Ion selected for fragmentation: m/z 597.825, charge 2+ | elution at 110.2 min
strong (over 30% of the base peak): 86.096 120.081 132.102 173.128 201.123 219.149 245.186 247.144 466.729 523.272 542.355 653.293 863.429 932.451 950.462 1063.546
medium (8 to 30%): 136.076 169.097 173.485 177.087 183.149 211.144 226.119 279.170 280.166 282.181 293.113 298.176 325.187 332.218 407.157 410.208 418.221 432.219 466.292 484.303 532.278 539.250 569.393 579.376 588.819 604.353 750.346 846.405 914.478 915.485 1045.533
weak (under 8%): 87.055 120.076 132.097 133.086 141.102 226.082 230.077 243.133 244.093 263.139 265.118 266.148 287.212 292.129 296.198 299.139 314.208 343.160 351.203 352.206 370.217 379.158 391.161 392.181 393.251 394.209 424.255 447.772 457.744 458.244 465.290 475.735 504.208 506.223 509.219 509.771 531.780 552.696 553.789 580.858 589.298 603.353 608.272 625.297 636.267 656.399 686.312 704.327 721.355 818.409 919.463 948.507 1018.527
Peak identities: 132.102 -> y1 | 245.186 -> y2 | 332.218 -> y3 | 542.355 -> y5 | 656.399 -> y6 | 948.507 -> y8 | 247.144 -> b2 | 410.208 -> b3 | 539.250 -> b4 | 653.293 -> b5 | 750.346 -> b6 | 863.429 -> b7 | 950.462 -> b8 | 1063.546 -> b9 | 314.208 -> y3-H2O | 636.267 -> b5-NH3 | 846.405 -> b7-NH3 | 932.451 -> b8-H2O | 1045.533 -> b9-H2O | 219.149 -> a2 | 625.297 -> a5 | 588.819 -> precursor-H2O^2+ | 173.128 -> IS-CO internal | 183.149 -> PI-CO internal | 201.123 -> IS internal | 211.144 -> PI internal | 226.082 -> EN-H2O internal | 244.093 -> EN internal | 263.139 -> VY internal | 265.118 -> YE-CO internal | 280.166 -> PIS-H2O internal | 293.113 -> YE internal | 298.176 -> PIS internal | 325.187 -> NPI internal | 392.181 -> VYE internal | 407.157 -> YEN internal | 504.208 -> YENP internal | 506.223 -> VYEN internal | 86.096 -> imm L/I | 87.055 -> imm N | 120.081 -> imm F | 136.076 -> imm Y
Likeliest peptide: FVYENPISLL - high
Chemical formula: C58H87N11O16 | Calculated monoisotopic mass: 1193.6332 Da | Backbone bonds with an ion: 8 of 9 | From protein: Rhomboid domain-containing protein 2 (RHBDD2, Q6NTF9) | Residues: 68-77 | Species: Homo sapiens | Observed mass: 1193.635 Da | Stretches of unproven order: F1-V2

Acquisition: The material is from Homo sapiens. Experimental condition: run type: fraction series; strain: SK-N-MC expressing HLA-A*02:01; material: cells; health: Ewing sarcoma; treatment: interferon gamma; dose: 100 IU/mL; time: 24 h; extract: HLA class I peptides (bb7.2 immunoprecipitation); fraction: 2. Peptides analyzed as is, no protease digest. Fragmentation by HCD; spectra measured on Orbitrap Fusion.